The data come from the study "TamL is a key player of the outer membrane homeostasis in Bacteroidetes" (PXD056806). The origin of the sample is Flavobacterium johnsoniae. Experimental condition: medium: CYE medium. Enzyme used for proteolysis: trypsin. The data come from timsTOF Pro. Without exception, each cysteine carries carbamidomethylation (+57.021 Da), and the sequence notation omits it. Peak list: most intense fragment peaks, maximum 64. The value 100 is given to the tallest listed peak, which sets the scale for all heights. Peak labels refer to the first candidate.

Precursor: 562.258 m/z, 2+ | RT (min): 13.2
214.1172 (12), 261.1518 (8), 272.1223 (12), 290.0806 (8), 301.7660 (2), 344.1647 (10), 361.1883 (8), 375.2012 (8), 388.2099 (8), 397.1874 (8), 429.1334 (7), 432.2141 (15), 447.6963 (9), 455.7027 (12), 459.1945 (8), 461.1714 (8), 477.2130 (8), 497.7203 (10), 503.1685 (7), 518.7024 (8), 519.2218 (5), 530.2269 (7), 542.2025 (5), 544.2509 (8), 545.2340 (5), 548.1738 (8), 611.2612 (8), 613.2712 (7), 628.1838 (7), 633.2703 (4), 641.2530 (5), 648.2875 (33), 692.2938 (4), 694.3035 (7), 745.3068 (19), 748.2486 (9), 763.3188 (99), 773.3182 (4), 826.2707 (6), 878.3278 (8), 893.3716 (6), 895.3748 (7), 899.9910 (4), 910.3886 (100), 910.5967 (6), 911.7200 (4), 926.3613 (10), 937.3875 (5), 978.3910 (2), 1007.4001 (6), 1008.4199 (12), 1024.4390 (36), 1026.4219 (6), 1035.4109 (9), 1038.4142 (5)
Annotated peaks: 214.1172 b2+; 261.1518 y2+; 344.1647 b3-NH3+; 361.1883 b3+; 375.2012 y3+; 432.2141 y4+; 455.7027 y8++; 459.1945 b4-NH3+; 545.2340 b5-H2O+; 648.2875 y6+; 692.2938 b6+; 745.3068 y7-H2O+; 763.3188 y7+; 893.3716 y8-NH3+; 910.3886 y8+; 1007.4001 y9-NH3+; 1024.4390 y9+
Putative peptide: VNFDSEGNNK - almost certain, 99%
Formula: C46H70N14O19 | Residues whose order the peaks leave open: S5-E6, N9-K10